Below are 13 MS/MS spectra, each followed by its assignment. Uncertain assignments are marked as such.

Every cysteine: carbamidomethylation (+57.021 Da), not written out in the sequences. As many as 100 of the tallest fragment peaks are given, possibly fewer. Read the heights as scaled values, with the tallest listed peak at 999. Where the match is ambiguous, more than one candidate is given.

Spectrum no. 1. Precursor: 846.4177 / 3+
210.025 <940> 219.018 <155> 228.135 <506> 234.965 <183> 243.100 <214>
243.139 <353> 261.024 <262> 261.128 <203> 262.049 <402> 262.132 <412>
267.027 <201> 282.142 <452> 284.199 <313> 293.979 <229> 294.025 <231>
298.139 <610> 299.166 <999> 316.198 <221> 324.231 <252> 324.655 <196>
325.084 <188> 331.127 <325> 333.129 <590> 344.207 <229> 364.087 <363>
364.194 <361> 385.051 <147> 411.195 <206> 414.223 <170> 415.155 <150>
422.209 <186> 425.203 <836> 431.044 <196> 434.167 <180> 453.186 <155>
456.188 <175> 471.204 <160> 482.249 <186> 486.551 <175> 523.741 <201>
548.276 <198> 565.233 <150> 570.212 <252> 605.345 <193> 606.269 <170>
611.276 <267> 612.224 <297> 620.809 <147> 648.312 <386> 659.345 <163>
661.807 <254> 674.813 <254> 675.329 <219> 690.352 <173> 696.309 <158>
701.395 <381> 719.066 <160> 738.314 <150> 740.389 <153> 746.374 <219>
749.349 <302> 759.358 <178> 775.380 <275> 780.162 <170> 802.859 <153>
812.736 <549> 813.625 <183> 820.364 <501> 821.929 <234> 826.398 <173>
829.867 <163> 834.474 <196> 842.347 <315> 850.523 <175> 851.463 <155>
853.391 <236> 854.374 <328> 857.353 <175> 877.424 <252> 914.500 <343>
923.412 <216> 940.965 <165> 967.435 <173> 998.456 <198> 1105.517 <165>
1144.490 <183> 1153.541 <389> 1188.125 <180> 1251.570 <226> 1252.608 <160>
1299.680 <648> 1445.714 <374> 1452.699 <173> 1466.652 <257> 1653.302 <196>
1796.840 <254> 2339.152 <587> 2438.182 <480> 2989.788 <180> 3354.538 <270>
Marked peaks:
mz,ion
648.312,y5
324.655,y5++
749.349,y6 +T
877.424,y7 +Q
2339.152,y20
812.736,y21+++ +P
425.203,b4
967.435,b8
821.929,b15-H2O++
Candidate: TPPEECPRLGPEALLQTPDFNR
How sure: 0.90

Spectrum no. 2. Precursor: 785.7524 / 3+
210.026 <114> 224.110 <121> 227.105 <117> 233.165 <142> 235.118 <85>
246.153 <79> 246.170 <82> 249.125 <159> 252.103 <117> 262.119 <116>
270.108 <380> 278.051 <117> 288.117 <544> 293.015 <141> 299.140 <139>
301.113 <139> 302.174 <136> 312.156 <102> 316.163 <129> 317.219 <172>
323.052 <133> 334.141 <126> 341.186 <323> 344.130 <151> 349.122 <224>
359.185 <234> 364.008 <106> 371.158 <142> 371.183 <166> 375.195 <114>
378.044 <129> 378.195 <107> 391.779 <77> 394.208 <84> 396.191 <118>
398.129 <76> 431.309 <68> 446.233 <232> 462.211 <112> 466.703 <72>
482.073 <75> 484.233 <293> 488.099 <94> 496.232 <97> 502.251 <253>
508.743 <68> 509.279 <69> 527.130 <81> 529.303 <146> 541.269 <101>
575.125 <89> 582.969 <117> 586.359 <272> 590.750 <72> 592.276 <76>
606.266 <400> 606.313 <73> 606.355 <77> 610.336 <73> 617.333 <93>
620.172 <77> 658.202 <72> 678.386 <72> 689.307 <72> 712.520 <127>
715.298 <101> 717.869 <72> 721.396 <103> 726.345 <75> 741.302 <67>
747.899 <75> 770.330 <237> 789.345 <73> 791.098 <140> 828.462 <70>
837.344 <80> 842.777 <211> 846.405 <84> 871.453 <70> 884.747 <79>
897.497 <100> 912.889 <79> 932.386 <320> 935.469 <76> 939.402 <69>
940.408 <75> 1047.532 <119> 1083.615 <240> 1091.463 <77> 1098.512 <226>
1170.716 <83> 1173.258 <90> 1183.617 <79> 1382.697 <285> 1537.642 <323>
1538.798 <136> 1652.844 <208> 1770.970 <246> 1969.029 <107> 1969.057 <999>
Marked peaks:
mz,ion
317.219,y3 +LGK
1170.716,y11
828.462,y15++
1770.970,y16 +D
1969.057,y18 +PT
288.117,b3 +EGT
484.233,b5 +VP
270.108,b3-H2O
Candidate: EGTVPTDLDQETGLARLELLGK
How sure: 0.90

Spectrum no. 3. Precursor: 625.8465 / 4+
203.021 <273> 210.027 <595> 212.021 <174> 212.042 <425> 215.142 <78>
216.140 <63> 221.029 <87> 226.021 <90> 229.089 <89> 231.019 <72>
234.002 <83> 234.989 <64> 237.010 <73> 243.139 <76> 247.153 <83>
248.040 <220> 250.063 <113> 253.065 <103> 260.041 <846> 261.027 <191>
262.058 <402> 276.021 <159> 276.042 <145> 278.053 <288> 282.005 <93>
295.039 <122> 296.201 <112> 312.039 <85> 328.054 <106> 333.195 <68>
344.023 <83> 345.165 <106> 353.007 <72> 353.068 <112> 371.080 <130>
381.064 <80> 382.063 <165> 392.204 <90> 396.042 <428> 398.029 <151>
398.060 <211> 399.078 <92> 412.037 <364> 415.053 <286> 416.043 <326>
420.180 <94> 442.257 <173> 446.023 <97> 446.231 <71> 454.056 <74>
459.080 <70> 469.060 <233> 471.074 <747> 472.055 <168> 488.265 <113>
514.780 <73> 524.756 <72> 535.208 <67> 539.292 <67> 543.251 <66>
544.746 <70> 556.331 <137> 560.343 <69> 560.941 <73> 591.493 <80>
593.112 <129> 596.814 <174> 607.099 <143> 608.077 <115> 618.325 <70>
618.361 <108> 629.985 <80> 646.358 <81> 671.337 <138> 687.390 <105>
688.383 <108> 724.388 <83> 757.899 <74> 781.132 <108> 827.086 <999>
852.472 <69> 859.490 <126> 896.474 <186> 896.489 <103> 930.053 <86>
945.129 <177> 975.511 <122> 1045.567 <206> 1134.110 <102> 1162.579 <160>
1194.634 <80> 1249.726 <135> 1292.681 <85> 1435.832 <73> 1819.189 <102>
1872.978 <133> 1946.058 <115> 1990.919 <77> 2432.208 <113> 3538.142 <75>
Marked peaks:
mz,ion
560.343,y5
859.490,y8 +ADL
1045.567,y10 +AD
596.814,y11++ +F
646.358,y12++ +V
539.292,y15+++ +PNI
556.331,b5
296.201,b3-H2O
Candidate: VTLELGGKSPNIVFADADLDKAVK
How sure: 0.90

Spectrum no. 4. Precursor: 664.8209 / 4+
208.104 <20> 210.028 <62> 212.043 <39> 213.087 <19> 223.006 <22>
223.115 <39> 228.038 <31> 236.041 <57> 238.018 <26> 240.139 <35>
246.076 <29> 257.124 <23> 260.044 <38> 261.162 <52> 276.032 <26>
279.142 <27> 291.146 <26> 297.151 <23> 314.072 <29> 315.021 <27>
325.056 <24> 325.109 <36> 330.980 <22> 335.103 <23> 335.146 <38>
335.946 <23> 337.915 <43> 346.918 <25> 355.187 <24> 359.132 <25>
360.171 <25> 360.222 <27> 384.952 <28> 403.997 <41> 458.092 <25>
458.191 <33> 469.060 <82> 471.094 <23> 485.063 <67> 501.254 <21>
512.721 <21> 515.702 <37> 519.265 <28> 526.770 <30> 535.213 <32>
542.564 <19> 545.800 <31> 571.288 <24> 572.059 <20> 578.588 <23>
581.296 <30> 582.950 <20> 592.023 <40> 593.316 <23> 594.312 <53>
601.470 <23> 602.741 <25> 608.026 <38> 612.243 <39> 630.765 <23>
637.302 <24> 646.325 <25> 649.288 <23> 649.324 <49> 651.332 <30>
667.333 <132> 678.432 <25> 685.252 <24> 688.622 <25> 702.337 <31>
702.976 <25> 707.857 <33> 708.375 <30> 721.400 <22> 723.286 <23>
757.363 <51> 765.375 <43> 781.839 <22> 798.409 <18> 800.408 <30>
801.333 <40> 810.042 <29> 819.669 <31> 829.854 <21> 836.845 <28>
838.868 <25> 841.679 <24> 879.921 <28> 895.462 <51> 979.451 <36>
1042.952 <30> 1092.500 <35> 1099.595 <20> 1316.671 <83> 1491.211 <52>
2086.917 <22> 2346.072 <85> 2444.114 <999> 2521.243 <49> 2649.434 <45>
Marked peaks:
mz,ion
360.222,y3 +VNK
707.857,y12++
765.375,y13++ +D
879.921,y15++ +DN
2444.114,y21
1092.500,b19++
649.324,y11-H2O++
979.451,y17-NH3++
458.191,NDVE internal
Candidate: IVPDEKDTDNDVEPTRDDEIVNK
How sure: 0.90

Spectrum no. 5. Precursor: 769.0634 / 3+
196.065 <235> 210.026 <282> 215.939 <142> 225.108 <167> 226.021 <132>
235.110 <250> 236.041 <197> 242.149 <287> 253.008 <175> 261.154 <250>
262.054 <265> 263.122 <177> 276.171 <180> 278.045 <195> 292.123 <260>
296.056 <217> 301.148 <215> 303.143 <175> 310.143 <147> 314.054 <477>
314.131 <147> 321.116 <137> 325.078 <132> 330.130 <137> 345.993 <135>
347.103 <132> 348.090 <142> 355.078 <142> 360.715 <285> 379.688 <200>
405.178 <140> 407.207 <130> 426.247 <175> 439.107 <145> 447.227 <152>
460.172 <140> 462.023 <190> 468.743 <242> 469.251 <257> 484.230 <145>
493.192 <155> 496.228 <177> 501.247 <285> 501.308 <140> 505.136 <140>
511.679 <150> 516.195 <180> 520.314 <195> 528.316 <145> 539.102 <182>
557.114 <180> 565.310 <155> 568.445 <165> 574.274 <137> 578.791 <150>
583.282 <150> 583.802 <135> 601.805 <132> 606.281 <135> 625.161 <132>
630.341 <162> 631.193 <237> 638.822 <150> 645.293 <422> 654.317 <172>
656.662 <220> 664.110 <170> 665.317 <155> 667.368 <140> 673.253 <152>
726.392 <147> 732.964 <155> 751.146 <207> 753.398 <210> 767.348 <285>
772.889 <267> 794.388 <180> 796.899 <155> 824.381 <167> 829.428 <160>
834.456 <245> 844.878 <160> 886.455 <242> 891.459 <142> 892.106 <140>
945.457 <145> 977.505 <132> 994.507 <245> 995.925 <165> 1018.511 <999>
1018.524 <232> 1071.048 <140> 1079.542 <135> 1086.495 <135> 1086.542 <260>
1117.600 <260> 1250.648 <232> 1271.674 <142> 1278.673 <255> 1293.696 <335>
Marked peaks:
mz,ion
261.154,y2 +NK
1018.524,y9
1117.600,y10 +V
772.889,y14++
1079.542,y20++
235.110,b2 +FS
501.247,y9-NH3++
405.178,b4-H2O
1071.048,b20-H2O++
Candidate: FSSTIPKPSDQVPDVDAFLNK
How sure: 0.90

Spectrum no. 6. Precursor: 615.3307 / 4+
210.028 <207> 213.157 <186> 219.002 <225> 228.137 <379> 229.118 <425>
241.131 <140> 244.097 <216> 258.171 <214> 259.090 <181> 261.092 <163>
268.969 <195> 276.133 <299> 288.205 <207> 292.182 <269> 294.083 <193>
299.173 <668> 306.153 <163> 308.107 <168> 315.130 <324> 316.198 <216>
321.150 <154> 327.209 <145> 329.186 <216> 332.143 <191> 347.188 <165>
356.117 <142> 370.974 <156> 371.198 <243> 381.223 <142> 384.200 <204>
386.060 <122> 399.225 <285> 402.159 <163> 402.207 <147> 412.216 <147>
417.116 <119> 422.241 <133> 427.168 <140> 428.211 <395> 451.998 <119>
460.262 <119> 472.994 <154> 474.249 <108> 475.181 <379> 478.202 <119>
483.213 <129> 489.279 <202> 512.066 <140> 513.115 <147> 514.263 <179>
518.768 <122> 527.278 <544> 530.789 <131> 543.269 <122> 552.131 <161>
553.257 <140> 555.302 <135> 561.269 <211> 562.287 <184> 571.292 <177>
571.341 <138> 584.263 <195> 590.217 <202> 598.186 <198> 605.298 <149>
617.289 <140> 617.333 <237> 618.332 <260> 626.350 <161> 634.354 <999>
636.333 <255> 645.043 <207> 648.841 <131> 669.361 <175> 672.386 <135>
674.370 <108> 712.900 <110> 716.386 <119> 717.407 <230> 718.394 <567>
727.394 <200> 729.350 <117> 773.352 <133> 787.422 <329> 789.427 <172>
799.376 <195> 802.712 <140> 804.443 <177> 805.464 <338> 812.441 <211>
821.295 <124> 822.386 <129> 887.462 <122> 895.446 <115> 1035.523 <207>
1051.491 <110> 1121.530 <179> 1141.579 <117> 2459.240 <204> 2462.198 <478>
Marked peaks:
mz,ion
634.354,y5
1035.523,y9
228.137,b2 +NI
299.173,b3 +A
428.211,b4 +E
527.278,b5 +V
626.350,b6 +V
617.333,y5-NH3
787.422,y7-NH3
895.446,b9-NH3
Candidate: NIAEVVSQADIVIAACGIPQYVK
How sure: 0.90

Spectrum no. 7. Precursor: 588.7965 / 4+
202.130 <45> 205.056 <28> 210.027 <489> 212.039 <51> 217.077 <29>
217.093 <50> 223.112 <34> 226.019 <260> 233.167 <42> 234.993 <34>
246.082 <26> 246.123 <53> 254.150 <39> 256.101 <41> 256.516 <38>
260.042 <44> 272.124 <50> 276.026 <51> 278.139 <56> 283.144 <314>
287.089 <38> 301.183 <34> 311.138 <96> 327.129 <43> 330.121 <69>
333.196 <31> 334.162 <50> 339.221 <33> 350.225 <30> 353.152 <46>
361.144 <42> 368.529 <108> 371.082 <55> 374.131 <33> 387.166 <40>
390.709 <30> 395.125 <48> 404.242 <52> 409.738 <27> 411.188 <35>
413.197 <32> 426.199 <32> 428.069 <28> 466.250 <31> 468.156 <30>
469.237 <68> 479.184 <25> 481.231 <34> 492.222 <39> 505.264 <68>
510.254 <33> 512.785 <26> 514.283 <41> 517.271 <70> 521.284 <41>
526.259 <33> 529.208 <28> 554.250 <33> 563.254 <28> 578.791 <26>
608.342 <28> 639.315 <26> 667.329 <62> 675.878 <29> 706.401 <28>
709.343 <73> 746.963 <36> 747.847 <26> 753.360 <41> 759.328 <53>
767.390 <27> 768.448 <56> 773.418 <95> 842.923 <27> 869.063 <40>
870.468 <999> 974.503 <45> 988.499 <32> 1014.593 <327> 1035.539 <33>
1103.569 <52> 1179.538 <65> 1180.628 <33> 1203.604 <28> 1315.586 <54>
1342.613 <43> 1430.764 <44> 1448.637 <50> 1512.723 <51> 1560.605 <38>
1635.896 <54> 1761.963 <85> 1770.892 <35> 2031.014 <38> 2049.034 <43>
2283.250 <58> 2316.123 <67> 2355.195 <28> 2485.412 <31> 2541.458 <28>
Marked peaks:
mz,ion
667.329,y5
334.162,y5++
223.112,y5+++
390.709,y6++ +L
1512.723,y12
747.847,y12-H2O++
1103.569,y19-H2O++
411.188,b4-NH3
709.343,b7-H2O
Candidate: QVAEELGIHSHELELYGHYK
How sure: 0.60

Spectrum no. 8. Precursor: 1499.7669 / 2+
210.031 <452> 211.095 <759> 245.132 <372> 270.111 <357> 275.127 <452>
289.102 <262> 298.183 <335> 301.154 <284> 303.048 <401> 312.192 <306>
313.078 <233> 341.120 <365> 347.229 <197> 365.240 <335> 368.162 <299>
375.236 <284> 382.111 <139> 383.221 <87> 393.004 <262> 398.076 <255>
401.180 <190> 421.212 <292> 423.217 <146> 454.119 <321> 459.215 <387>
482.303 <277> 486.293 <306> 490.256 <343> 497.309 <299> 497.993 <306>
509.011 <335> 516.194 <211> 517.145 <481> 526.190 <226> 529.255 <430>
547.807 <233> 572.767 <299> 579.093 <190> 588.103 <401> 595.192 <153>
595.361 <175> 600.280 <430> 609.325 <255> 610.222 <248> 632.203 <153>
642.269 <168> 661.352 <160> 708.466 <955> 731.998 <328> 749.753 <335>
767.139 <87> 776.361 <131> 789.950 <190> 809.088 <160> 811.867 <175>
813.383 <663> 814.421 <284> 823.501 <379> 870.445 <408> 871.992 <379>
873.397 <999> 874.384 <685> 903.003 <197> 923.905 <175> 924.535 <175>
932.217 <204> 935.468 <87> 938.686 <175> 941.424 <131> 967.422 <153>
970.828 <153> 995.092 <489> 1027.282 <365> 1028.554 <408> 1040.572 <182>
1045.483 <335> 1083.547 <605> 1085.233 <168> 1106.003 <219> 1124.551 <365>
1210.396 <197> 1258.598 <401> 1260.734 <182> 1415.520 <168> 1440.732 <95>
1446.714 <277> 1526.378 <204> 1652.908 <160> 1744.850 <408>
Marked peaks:
mz,ion
375.236,y3 +SLR
490.256,y4 +D
776.361,y7 +GND
873.397,y8 +P
1083.547,y10 +PI
1446.714,y13 +VTY
482.303,b5
708.466,b7 +II
823.501,b8 +D
924.535,b9 +T
Candidate: VPTIAIIDTDSEPSLVTYPIPGNDDSLR
How sure: 0.90

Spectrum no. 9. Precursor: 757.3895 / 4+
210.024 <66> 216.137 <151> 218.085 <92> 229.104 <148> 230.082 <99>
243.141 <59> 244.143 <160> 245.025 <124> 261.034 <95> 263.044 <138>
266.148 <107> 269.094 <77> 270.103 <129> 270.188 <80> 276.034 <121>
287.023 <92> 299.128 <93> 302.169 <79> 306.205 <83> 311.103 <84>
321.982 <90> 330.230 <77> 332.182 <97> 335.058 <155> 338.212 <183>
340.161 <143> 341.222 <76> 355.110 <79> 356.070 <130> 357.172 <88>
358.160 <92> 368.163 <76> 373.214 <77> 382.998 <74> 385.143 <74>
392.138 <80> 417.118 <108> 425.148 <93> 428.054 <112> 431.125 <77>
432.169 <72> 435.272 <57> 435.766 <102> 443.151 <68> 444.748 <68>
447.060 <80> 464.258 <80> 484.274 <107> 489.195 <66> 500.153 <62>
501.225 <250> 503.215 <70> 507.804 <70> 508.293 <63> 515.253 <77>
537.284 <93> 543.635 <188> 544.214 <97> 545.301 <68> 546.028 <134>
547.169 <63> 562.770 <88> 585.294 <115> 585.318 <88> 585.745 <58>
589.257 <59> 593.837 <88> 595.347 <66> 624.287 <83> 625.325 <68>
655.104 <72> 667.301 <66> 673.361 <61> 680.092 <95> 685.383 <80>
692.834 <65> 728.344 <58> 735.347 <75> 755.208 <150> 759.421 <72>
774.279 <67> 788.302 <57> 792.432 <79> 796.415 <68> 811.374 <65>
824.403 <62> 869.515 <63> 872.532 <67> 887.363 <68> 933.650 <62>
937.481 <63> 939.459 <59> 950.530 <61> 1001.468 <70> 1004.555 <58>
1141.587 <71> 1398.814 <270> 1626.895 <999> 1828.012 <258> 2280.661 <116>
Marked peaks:
mz,ion
373.214,y3 +TPR
869.515,y7
435.272,y7++
593.837,y10++ +TTD
1398.814,y12 +VI
1626.895,y14 +PM
358.160,b3 +EID
788.302,b7
887.363,b8 +V
484.274,y8-NH3++
585.318,y10-NH3++
Candidate: EIDDGEEVIEASLPMVITTDLRLNTPR
How sure: 0.70

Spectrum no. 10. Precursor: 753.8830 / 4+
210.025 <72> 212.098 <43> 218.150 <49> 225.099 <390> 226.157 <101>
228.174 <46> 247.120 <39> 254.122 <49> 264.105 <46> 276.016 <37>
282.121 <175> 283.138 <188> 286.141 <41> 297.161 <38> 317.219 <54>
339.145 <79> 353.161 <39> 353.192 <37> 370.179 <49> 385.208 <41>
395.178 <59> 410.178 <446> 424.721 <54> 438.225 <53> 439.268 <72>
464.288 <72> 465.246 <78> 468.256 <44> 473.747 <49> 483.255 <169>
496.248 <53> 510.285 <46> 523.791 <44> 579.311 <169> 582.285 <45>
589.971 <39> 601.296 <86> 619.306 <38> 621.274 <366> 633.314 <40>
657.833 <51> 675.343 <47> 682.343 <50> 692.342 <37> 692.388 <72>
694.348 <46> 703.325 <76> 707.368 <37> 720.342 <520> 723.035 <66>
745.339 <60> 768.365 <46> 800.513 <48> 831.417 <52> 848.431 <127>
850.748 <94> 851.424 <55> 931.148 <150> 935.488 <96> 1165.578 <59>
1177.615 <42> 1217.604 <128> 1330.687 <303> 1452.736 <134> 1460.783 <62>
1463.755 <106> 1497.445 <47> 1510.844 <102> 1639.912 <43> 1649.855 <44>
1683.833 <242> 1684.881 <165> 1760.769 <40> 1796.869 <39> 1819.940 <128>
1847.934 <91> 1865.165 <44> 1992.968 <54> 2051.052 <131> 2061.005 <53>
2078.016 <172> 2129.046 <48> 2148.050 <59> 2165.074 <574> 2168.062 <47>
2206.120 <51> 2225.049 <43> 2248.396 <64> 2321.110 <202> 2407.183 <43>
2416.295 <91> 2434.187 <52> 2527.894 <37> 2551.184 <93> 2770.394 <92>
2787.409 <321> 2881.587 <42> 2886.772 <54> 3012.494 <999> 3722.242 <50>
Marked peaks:
mz,ion
218.150,y2 +AK
317.219,y3 +V
464.288,y4 +F
579.311,y5 +D
692.388,y6 +I
935.488,y8 +EN
1165.578,y10 +TE
2165.074,y19
225.099,b2 +SH
282.121,b3 +G
339.145,b4 +G
410.178,b5 +A
254.122,b6++ +P
621.274,b7 +N
720.342,b8 +V
848.431,b9 +K
424.721,b9++
1217.604,b13
1330.687,b14 +L
1684.881,b17 +PKE
1847.934,b18 +Y
2078.016,b20 +TE
2321.110,b22 +EN
2434.187,b23 +I
1992.968,y17-H2O
2148.050,y19-NH3
2770.394,y26-H2O
264.105,b3-H2O
703.325,b8-NH3
831.417,b9-NH3
2061.005,b20-NH3
1819.940,a18
3012.494,prec
226.157,KP internal
283.138,APN internal
439.268,PNVK internal
483.255,PGQSL internal
619.306,PKEYT internal
Candidate: SHGGAPNVKPGQSLPKEYTEENIDFVAK
How sure: 0.99

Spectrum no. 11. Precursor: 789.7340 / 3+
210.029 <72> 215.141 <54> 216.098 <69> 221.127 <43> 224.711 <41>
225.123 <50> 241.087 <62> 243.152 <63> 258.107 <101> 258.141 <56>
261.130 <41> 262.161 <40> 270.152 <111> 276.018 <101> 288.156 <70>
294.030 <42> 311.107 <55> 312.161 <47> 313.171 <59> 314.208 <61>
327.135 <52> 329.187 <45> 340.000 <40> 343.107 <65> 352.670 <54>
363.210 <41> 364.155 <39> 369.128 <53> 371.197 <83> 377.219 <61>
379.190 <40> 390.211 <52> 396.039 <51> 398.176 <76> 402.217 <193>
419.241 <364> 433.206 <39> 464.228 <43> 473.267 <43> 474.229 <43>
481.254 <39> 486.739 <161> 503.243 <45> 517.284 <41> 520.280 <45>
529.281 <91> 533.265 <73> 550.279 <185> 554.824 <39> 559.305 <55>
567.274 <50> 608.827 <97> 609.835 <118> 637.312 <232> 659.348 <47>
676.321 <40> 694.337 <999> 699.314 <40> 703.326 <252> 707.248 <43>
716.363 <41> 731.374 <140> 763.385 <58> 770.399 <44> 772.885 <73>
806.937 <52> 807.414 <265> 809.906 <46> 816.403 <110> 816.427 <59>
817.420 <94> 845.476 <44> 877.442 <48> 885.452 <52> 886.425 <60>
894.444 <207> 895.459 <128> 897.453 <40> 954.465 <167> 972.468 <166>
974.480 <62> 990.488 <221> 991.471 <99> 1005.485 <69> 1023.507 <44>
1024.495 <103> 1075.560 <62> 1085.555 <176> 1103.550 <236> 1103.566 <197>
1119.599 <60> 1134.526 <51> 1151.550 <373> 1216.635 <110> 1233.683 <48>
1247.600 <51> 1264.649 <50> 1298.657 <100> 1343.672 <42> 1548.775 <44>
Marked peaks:
mz,ion
419.241,y3 +PFR
550.279,y4 +M
637.312,y5 +S
694.337,y6 +G
807.414,y7 +L
894.444,y8 +S
1023.507,y9 +E
1151.550,y10 +Q
1264.649,y11 +L
991.471,y18++
473.267,b5
703.326,b7 +DD
816.403,b8 +I
990.488,b10 +SS
1103.566,b11 +L
1216.635,b12 +L
608.827,b12++
402.217,y3-NH3
533.265,y4-NH3
676.321,y6-H2O
1005.485,y9-H2O
503.243,y9-H2O++
1134.526,y10-NH3
567.274,y10-H2O++
1247.600,y11-NH3
886.425,b9-NH3
972.468,b10-H2O
486.739,b10-H2O++
1085.555,b11-H2O
1075.560,a11
258.107,QE internal
288.156,TVS internal
314.208,SLL internal
Candidate: KGTVSDDISSLLQESLGSMPFR
How sure: 0.99

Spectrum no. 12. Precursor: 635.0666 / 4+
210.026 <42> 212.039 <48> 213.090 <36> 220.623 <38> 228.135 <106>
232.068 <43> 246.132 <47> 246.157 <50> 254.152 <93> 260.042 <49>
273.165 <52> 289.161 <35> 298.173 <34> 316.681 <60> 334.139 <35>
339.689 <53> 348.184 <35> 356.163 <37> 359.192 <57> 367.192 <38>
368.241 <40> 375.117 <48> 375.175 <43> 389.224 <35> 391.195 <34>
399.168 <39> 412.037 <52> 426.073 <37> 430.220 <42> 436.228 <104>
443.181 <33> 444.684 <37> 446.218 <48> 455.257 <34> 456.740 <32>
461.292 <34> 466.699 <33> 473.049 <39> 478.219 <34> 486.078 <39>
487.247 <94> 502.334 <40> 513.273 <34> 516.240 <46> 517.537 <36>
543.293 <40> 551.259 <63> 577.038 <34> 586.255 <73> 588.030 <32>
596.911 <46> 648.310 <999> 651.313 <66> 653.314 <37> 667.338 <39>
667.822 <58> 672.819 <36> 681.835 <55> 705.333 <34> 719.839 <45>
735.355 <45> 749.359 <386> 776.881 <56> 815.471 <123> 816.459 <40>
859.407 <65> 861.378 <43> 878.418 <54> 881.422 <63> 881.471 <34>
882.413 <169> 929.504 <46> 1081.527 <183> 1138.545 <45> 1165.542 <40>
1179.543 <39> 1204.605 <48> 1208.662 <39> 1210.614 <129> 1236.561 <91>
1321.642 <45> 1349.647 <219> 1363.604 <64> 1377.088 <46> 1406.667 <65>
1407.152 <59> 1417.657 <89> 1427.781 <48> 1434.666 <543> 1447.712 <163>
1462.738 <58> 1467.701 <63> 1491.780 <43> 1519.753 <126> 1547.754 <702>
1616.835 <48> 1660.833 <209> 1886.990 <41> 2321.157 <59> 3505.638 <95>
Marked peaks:
mz,ion
289.161,y2 +NR
436.228,y3 +F
551.259,y4 +D
648.310,y5 +P
749.359,y6 +T
1434.666,b13
1547.754,b14 +L
1660.833,b15 +L
859.407,y7-H2O
487.247,y8-NH3++
543.293,y9-H2O++
2321.157,y20-H2O
1417.657,b13-NH3
1406.667,a13
1519.753,a14
Candidate: TPPEECPRLGPEALLQTPDFNR
How sure: 0.90

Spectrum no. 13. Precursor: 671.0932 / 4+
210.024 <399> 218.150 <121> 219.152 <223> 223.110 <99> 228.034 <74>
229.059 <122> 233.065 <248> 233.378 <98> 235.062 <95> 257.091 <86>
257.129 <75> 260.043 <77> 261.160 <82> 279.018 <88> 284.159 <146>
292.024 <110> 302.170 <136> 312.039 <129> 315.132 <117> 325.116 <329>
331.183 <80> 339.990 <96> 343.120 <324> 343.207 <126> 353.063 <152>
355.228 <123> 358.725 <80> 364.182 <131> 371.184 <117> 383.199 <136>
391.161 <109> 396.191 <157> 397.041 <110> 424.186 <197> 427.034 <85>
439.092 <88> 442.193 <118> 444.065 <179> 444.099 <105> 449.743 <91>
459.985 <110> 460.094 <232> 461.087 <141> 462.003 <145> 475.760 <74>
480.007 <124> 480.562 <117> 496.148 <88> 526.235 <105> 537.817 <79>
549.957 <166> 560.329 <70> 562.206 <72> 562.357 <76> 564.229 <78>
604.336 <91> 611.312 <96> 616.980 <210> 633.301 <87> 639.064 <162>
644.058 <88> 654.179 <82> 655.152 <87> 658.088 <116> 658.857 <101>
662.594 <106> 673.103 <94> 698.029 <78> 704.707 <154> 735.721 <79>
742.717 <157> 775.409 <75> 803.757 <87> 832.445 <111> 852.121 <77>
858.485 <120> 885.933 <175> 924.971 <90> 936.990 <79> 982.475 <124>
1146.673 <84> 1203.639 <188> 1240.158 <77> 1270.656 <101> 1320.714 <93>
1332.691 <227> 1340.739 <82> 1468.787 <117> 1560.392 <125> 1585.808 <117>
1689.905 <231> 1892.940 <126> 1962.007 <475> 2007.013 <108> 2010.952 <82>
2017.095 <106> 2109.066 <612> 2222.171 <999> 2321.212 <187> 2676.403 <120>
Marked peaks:
mz,ion
218.150,y2 +AK
1203.639,y10
658.857,y11++ +L
924.971,y15++
616.980,y15+++
1962.007,y16 +I
2109.066,y17 +F
2222.171,y18 +L
2321.212,y19 +V
832.445,y21+++ +SS
343.120,b4-H2O
442.193,b5-H2O
Candidate: EGSSVLFICKDELPFVRELEDAK
How sure: 0.90

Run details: The sample analysed here came from Saccharomyces cerevisiae. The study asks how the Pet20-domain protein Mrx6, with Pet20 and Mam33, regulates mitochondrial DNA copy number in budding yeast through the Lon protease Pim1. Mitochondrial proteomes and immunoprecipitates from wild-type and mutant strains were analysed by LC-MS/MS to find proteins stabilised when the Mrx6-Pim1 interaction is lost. The protein sample was treated with trypsin for digestion. The instrument used was impact II. Processing: isotope clusters collapsed and converted to charge 1; other peaks left as measured.